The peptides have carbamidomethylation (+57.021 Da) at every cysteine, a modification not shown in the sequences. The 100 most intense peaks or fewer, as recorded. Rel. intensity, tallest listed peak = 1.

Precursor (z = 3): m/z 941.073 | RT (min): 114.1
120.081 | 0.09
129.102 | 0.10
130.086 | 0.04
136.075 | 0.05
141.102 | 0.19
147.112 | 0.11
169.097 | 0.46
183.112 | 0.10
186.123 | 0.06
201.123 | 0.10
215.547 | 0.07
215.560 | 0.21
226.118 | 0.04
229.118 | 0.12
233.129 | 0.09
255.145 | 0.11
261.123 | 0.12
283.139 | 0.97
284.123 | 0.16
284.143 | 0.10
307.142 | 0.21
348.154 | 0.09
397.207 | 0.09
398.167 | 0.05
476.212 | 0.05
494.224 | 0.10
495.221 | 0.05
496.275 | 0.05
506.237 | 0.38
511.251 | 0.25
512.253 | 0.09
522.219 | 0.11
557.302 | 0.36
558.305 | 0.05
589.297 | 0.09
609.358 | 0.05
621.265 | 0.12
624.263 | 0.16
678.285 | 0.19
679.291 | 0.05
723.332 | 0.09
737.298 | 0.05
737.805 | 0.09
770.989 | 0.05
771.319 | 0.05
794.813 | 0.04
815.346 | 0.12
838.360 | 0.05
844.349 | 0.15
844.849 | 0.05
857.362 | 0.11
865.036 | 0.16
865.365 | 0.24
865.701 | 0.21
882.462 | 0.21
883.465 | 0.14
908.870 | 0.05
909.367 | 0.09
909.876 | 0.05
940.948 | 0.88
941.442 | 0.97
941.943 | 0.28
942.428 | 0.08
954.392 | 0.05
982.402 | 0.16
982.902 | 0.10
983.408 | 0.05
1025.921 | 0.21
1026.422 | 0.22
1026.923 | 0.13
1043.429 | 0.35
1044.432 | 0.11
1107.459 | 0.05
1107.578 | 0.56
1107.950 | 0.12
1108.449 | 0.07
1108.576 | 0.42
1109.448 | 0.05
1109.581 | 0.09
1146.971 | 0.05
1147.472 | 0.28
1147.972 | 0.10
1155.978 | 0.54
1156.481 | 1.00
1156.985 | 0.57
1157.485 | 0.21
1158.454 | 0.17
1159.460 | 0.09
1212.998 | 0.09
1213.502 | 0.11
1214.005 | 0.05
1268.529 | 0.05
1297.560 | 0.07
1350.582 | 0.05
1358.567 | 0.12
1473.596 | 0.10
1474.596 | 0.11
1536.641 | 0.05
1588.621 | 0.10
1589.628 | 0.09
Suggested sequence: LDPANPYSFEVDDSIDGGNHGN(+0.98)AQCK (very high, 99%)
Molecular formula: C118H173N33O46S | Matched intensity: 61% | Cleavages seen: 19 of 25 | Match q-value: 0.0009 | Stretches of unproven order: L1-D2, P3-A4, S14-I15, G17-N19, A23-Q24
Assignments: 1156.48 is y21^2 13C, 283.14 is internal PAN, 1156.99 is y21^2 13C2, 1155.98 is y21^2, 506.24 is y4, 1043.43 is y10, 1147.47 is y21-NH3^2, 511.25 is b5, 865.37 is y24^3 13C, 1026.42 is y19^2 13C, 307.14 is y2, 1025.92 is y19^2, 1157.49 is y21^2 13C3, 865.70 is y24^3 13C2, 678.29 is y6, 1158.45 is y11, 284.12 is internal DPA, 982.40 is y18^2, 624.26 is internal PYSFE, 865.04 is y24^3, 844.35 is y16^2, 1026.92 is y19^2 13C2, 229.12 is b2, 815.35 is y7, 621.27 is y5, 1358.57 is y13, 522.22 is y10^2, 1044.43 is y10 13C, 147.11 is y1, 1213.50 is y22^2 13C, 1474.60 is y14 13C, 201.12 is a2, 494.22 is b5-NH3, 129.10 is y1-H2O, 1147.97 is y21-NH3^2 13C, 1473.60 is y14, 1588.62 is y15, 982.90 is y18^2 13C, 284.14 is internal PAN 13C, 909.37 is y17^2 13C, 1159.46 is y11 13C, 120.08 is imm F, 723.33 is internal PYSFEV, 348.15 is internal PYS, 397.21 is b4, 512.25 is b5 13C, 1213.00 is y22^2, 1589.63 is y15 13C, 844.85 is y16^2 13C, 1107.46 is y20^2, 495.22 is internal PYSF, 909.88 is y17^2 13C2, 679.29 is y6 13C, 398.17 is internal YSF, 1214.01 is y22^2 13C2, 908.87 is y17^2, 136.08 is imm Y, 983.41 is y18^2 13C2, 737.30 is y14^2, 1146.97 is y21-H2O^2, 794.81 is y15^2, 130.09 is y1-NH3

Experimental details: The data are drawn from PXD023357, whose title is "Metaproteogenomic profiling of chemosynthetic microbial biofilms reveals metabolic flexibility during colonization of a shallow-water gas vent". The sample: organism: microbial mat metagenome (Epsilon- and Gammaproteobacteria); material: filamentous microbial biofilm; setting: shallow-water marine gas vent, about 3 m depth; extract: total protein, Laemmli buffer and urea, in-gel trypsin digest; method: label-free nanoLC-MS/MS, C18, Q Exactive HF, data-dependent acquisition. Enzyme used for proteolysis: trypsin.